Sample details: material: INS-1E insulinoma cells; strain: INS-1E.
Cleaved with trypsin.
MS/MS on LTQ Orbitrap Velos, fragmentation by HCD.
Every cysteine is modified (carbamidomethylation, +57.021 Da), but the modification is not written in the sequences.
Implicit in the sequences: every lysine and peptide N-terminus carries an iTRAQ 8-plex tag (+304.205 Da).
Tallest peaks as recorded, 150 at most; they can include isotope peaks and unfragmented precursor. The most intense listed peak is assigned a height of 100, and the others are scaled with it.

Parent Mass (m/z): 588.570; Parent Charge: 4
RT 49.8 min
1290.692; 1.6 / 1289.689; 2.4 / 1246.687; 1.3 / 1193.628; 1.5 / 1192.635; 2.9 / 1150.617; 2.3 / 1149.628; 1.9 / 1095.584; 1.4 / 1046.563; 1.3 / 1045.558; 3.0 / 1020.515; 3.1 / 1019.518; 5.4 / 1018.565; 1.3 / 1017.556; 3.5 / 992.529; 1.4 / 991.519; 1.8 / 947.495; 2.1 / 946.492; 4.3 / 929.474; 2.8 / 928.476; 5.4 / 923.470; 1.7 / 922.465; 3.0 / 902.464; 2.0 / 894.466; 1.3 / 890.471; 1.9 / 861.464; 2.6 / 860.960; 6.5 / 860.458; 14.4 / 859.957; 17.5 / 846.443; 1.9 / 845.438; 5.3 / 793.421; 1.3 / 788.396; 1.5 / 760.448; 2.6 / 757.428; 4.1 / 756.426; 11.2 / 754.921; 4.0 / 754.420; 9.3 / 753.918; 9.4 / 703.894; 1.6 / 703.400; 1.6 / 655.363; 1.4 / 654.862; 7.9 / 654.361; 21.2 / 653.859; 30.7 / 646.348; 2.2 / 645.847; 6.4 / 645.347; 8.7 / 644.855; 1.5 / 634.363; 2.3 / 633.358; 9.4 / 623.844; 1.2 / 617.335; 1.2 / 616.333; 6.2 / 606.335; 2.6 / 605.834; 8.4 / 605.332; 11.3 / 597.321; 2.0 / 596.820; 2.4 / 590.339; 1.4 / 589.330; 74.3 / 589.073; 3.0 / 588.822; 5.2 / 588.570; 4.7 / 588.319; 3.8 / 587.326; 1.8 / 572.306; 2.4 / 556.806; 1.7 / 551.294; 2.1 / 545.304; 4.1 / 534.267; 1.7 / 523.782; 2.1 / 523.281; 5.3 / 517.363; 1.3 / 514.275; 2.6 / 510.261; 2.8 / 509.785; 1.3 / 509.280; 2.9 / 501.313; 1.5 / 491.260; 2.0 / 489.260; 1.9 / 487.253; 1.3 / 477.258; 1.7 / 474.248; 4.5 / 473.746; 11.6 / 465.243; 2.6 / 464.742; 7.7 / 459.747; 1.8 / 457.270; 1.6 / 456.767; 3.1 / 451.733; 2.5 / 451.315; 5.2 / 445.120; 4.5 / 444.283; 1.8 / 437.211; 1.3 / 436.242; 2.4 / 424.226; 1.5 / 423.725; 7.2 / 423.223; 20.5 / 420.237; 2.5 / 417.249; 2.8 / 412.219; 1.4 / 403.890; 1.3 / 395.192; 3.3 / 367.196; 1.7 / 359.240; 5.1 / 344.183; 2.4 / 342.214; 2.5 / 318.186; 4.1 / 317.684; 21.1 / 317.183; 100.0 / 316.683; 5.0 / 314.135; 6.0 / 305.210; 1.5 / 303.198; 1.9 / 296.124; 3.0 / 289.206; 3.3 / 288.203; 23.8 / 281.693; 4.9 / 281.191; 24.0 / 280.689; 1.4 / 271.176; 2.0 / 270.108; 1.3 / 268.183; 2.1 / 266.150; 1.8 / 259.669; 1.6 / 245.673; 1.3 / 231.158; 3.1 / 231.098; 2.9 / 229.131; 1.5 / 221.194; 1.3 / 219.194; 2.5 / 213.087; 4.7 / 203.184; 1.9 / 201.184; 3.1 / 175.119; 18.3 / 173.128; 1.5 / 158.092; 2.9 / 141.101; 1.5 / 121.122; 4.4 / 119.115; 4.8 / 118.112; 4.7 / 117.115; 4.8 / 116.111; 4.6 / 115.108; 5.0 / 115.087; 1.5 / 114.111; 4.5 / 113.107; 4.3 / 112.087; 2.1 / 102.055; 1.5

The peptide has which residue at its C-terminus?
Arginine (R)

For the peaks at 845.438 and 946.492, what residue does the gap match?
Gap: 101.054 | Match: threonine (T) | Residue mass: 101.048

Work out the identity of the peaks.
y1 +R = 175.119 | y2 +L = 288.203 | y3 +E = 417.249 | y6 +PLE = 756.426 | y7++ +R = 456.767 | y9++ +AE = 556.806 | y10++ +P = 605.332 | y10+++ = 403.890 | y11++ +P = 653.859 | y11+++ = 436.242 | y12++ +V = 703.400 | y13++ +T = 753.918 | y15++ +PD = 859.957 | b1++ +R = 231.158 | b2++ +G = 259.669 | b3 +D = 633.358 | b3++ = 317.183 | b5 +PD = 845.438 | b5++ = 423.223 | b6 +T = 946.492 | b6++ = 473.746 | b7 +V = 1045.558 | b7++ = 523.281 | y1-NH3 = 158.092 | y2-NH3 = 271.176 | y9-NH3 = 1095.584 | y10-NH3 = 1192.635 | y10-NH3++ = 596.820 | y11-NH3 = 1289.689 | y11-H2O++ = 644.855 | y11-NH3++ = 645.347 | b2-NH3 = 501.313 | b3-NH3 = 616.333 | b6-H2O = 928.476 | b6-H2O++ = 464.742 | b7-H2O++ = 514.275 | a7 = 1017.556 | p++++ = 588.570 | int(DP) = 213.087 | int(PPA) = 266.150 | int(GDP) = 270.108 | int(PDT-H2O) = 296.124 | int(PDT) = 314.135 | int(PPAE) = 395.192 | int(PDTVP) = 510.261 | int(PPAER) = 551.294 | imm E = 102.055 | imm R-NH3 = 112.087 | intact tag = 305.210 | reporter = 113.107 | reporter = 114.111 | reporter = 115.108 | reporter = 116.111 | reporter = 117.115 | reporter = 118.112 | reporter = 119.115 | reporter = 121.122 | y2 isotope = 289.206 | b3++ isotope = 317.684 | b3++ 2nd isotope = 318.186 | b5++ isotope = 423.725 | b5++ 2nd isotope = 424.226 | y7++ isotope = 457.270 | b6-H2O++ isotope = 465.243 | b6++ isotope = 474.248 | b7++ isotope = 523.782 | p++++ isotope = 588.822 | p++++ 2nd isotope = 589.073 | y10-NH3++ isotope = 597.321 | y10++ isotope = 605.834 | y10++ 2nd isotope = 606.335 | b3-NH3 isotope = 617.335 | b3 isotope = 634.363 | y11-NH3++ isotope = 645.847 | y11-NH3++ 2nd isotope = 646.348 | y11++ isotope = 654.361 | y11++ 2nd isotope = 654.862 | y11++ 3rd isotope = 655.363 | y12++ isotope = 703.894 | y13++ isotope = 754.420 | y13++ 2nd isotope = 754.921 | y6 isotope = 757.428 | b5 isotope = 846.443 | y15++ isotope = 860.458 | y15++ 2nd isotope = 860.960 | y15++ 3rd isotope = 861.464 | b6-H2O isotope = 929.474 | b6 isotope = 947.495 | a7 isotope = 1018.565 | b7 isotope = 1046.563 | y10-NH3 isotope = 1193.628 | y11-NH3 isotope = 1290.692

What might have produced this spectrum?
* RGDPDTVPPAERPLEELR	99%

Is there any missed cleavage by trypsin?
1 in total, after R1.

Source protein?
Reticulon-2 (Rtn2, Q6WN19, Rattus norvegicus), residues 124 to 141.